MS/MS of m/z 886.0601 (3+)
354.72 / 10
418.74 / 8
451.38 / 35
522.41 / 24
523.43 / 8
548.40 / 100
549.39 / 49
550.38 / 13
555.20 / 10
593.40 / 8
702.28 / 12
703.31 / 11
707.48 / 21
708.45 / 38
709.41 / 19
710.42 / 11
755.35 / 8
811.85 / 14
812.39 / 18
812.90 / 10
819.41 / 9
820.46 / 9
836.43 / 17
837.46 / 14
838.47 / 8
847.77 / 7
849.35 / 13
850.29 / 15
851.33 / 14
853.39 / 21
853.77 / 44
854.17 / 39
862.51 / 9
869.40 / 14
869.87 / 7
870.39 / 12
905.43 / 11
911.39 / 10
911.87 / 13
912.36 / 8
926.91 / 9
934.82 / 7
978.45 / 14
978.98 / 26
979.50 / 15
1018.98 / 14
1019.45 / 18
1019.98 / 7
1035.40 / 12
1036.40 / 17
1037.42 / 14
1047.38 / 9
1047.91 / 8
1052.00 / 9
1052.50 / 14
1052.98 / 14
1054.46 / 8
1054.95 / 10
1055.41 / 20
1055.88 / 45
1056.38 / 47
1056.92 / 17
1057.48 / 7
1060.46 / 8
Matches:
1. DM(+15.99)EYFFGENWEEQVQC(+57.02)PK(+304.21) | 0.75
Neutral mass: 2655.158 Da
Annotated peaks:
354.72 / 10 [unknown]
418.74 / 8 [y4^2]
451.38 / 35 [y1]
522.41 / 24 [unknown]
523.43 / 8 [unknown]
548.40 / 100 [y2]
549.39 / 49 [unknown]
550.38 / 13 [unknown]
555.20 / 10 [b4]
593.40 / 8 [unknown]
702.28 / 12 [b5]
703.31 / 11 [unknown]
707.48 / 21 [unknown]
708.45 / 38 [y3]
709.41 / 19 [y3+i]
710.42 / 11 [unknown]
755.35 / 8 [unknown]
811.85 / 14 [unknown]
812.39 / 18 [unknown]
812.90 / 10 [unknown]
819.41 / 9 [unknown]
820.46 / 9 [unknown]
836.43 / 17 [y4]
837.46 / 14 [unknown]
838.47 / 8 [unknown]
847.77 / 7 [unknown]
849.35 / 13 [b6]
850.29 / 15 [unknown]
851.33 / 14 [unknown]
853.39 / 21 [unknown]
853.77 / 44 [unknown]
854.17 / 39 [unknown]
862.51 / 9 [unknown]
869.40 / 14 [unknown]
869.87 / 7 [unknown]
870.39 / 12 [unknown]
905.43 / 11 [unknown]
911.39 / 10 [unknown]
911.87 / 13 [unknown]
912.36 / 8 [unknown]
926.91 / 9 [unknown]
934.82 / 7 [unknown]
978.45 / 14 [unknown]
978.98 / 26 [unknown]
979.50 / 15 [unknown]
1018.98 / 14 [unknown]
1019.45 / 18 [unknown]
1019.98 / 7 [unknown]
1035.40 / 12 [b8]
1036.40 / 17 [unknown]
1037.42 / 14 [unknown]
1047.38 / 9 [unknown]
1047.91 / 8 [unknown]
1052.00 / 9 [unknown]
1052.50 / 14 [unknown]
1052.98 / 14 [unknown]
1054.46 / 8 [unknown]
1054.95 / 10 [b16^2]
1055.41 / 20 [unknown]
1055.88 / 45 [unknown]
1056.38 / 47 [unknown]
1056.92 / 17 [unknown]
1057.48 / 7 [unknown]
1060.46 / 8 [unknown]

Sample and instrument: Sampled organism(s): Homo sapiens. Experimental condition: strain: Ramos; material: cells; extract: streptavidin enrichment of probe-labelled proteins (protein-directed ABPP); method: TMT multiplex, MS3, Orbitrap; multiplexed conditions: DMSO or competitors FWG-1A, FWG-1B, FWG-2A, FWG-2B (50 µM, 3 h) followed by alkyne probes FWG-3A, FWG-3B, FWG-4A, FWG-4B (10 µM, 1 h); fraction: 05. Protease: trypsin. Peptides were fragmented with CID. Fragment tolerance: 0.5 m/z.